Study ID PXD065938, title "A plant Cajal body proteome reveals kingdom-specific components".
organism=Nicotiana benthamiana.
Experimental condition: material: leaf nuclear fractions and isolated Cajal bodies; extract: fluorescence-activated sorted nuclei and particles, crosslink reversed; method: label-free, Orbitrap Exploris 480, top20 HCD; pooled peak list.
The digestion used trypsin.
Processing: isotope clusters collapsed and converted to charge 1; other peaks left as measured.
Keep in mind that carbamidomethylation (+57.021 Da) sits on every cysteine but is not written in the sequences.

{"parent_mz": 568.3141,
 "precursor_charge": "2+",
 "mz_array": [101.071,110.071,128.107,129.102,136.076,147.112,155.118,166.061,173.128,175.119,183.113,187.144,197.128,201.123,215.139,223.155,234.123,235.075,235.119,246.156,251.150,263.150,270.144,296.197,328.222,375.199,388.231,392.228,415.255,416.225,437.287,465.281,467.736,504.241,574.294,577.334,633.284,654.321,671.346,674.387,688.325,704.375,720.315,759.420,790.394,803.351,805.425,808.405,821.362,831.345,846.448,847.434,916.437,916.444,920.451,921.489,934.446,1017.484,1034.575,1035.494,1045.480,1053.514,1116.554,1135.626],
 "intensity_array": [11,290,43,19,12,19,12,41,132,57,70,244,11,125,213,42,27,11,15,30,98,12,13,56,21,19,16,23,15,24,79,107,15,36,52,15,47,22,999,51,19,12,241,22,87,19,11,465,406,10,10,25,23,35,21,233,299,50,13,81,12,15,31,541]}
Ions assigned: 175.119 (y1); 388.231 (y3); 574.294 (y5); 671.346 (y6); 808.405 (y7); 921.489 (y8); 1034.575 (y9); 215.139 (b2); 328.222 (b3); 465.281 (b4); 654.321 (y6-NH3); 790.394 (y7-H2O); 197.128 (b2-H2O); 187.144 (a2); 437.287 (a4); 1135.626 (precursor); 223.155 (int(IH-CO)); 235.119 (int(HP)); 251.150 (int(IH)); 110.071 (imm(H))
Match: TIIHPGEVNR
Confidence: near certain, 99%
Bonds covered: 7 of 9 | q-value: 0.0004 | Measured neutral mass: 1134.614 Da